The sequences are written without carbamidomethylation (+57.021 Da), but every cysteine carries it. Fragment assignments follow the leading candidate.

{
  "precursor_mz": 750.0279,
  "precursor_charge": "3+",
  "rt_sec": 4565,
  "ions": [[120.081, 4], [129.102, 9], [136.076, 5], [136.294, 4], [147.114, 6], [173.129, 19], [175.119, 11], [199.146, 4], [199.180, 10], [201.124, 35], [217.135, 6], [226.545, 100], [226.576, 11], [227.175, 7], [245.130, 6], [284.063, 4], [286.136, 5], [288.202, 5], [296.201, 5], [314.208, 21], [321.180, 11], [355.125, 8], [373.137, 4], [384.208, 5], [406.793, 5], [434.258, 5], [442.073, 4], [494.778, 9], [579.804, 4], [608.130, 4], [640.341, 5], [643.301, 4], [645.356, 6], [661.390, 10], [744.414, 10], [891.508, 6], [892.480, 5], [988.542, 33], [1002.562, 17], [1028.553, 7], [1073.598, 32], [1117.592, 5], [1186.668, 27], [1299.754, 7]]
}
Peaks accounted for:
175.119,y1 +R
288.202,y2 +L
645.356,y5 +DEI
744.414,y6 +V
891.508,y7 +F
988.542,y8 +P
494.778,y8++
1117.592,y9 +E
384.208,b3 +HFV
643.301,b5 +MQ
120.081,imm(F)
Best hit: HFVMQQSGESEPFVDEILR
Conf.: 99%
Modified residues: none
Formula: C99H150N26O32S
Calculated mass: 2247.0630 Da
Mass error: -0.5 ppm
Matched intensity: 19%
Bonds covered: 9 of 18
Protein match: Importin N-terminal domain-containing protein (DAEQUDRAFT_727274, A0A165Q6F5)
Location: 594-612
Order not shown by the fragments: H1-V3, M4-Q5, Q6-S10, D15-I17
Probably mixed in: SIILANNINLLSSK/2 at m/z 750.44, with y1 147.114, b2 201.124, b3 314.208, y3 321.180, y4 434.258, y6 661.390, y9 1002.562, y10 1073.598

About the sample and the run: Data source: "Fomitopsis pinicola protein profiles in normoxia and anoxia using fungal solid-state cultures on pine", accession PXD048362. Origin (species): Fomitopsis pinicola. Shotgun proteomics compared the brown-rot fungus Fomitopsis pinicola grown in solid-state culture on pine wood under normoxia (air) and anoxia (nitrogen). The aim was to characterise the molecular changes, including wood-degrading enzymes, induced by each atmosphere. Protein cleavage by trypsin. What were the spectra measured on? Orbitrap Exploris 480.